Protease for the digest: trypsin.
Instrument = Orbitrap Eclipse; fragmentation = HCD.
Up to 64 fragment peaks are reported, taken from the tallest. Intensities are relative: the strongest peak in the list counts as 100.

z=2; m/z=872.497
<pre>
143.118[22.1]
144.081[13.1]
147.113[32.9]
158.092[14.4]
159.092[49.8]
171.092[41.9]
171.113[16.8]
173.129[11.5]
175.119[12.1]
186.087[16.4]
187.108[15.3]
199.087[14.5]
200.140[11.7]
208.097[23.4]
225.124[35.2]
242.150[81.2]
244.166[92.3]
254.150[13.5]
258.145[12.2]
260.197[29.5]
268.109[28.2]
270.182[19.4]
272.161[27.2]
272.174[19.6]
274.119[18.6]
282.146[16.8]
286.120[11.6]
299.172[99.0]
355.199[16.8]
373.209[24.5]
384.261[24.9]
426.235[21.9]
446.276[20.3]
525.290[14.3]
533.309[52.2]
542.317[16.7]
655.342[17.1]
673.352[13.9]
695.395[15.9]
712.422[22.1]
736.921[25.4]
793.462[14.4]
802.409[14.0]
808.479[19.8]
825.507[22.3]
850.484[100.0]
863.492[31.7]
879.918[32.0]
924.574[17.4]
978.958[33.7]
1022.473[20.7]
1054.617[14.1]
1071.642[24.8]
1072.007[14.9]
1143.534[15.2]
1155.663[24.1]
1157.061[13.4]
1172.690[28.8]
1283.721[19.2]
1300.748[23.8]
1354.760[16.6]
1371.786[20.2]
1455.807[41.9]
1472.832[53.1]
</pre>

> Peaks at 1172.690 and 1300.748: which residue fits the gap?
The step is 128.058; glutamine (Q) has residue mass 128.059 and matches it.

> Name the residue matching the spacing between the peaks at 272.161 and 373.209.
The gap amounts to 101.048; the matching residue is threonine (T) at residue mass 101.048.

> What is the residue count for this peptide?
A total of 16 residues.

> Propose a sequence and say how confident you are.
(+57.02)-TITAQTFVIAVGGRPR - 85%

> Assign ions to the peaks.
244.166 -> a2 | 1472.832 -> b14 | 1455.807 -> b14-NH3 | 863.492 -> parent-H2O++ | 1172.690 -> y11 | 272.161 -> b2 | 736.921 -> b14++ | 1071.642 -> y10 | 373.209 -> b3 | 1155.663 -> y11-NH3 | 1300.748 -> y12 | 825.507 -> y8 | 143.118 -> int. AV-CO | 712.422 -> y7 | 426.235 -> b4-H2O | 1371.786 -> y13 | 808.479 -> y8-NH3 | 272.174 -> y2 | 1283.721 -> y12-NH3 | 924.574 -> y9 | 655.342 -> b6-H2O | 355.199 -> b3-H2O | 171.113 -> int. AV | 542.317 -> y5 | 1354.760 -> y13-NH3 | 695.395 -> y7-NH3 | 158.092 -> y1-NH3 | 793.462 -> y15++ | 525.290 -> y5-NH3 | 1054.617 -> y10-NH3 | 802.409 -> b7-H2O | 673.352 -> b6 | 254.150 -> b2-H2O | 175.119 -> y1

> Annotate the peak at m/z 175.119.
mz=175.119; ion=y1; description=the last residue (R), charge 1+

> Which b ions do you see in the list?
b2, b3, b6 and b14.

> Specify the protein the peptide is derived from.
Thioredoxin reductase 1, mitochondrial (Trxr1, P91938), residues 253 to 268.

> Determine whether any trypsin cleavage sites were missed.
Zero missed sites.